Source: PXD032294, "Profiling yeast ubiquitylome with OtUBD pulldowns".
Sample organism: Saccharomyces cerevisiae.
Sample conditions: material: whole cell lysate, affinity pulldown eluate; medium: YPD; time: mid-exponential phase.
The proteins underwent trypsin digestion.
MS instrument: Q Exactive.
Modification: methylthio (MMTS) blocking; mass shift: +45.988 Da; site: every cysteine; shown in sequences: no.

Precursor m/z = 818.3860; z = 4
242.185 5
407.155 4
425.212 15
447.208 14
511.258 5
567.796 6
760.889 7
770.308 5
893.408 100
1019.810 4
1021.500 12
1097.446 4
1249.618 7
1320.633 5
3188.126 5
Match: SQYNEYEEKHDDIVSLADIKPQQDYSR 0.90
Calculated mass: 3269.5113 Da
Precursor mass error: +1.1 ppm
Matched intensity: 91%
Source protein: Serine/threonine-protein kinase PSK2 (PSK2, Q08217)
Position in protein: 249-275
Species: Saccharomyces cerevisiae
Measured neutral mass: 3269.515 Da
Explained peaks: y3 = 425.212, y7 = 893.408, y7 2+ = 447.208, y8 = 1021.500, y8 2+ = 511.258, y9 2+ = 567.796, y10 = 1249.618, y11 = 1320.633, y13 2+ = 760.889, int. IK = 242.185, int. YNE = 407.155